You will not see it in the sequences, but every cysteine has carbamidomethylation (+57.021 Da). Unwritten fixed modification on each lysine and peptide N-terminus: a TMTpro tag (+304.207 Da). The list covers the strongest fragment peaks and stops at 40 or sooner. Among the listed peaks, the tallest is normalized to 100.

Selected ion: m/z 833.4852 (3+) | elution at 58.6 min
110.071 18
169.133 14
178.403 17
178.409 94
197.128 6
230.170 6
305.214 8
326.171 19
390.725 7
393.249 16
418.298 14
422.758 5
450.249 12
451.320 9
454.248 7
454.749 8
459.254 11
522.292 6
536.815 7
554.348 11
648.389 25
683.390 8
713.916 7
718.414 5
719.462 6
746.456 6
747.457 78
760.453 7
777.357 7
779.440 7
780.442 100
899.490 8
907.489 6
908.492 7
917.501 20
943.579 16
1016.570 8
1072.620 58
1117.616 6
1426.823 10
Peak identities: no ion series assigned
Match: unknown
Observed mass: 2497.434 Da

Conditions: Source species: Homo sapiens. Protein cleavage by trypsin. Spectra were acquired by HCD fragmentation; the instrument was Orbitrap Fusion Lumos.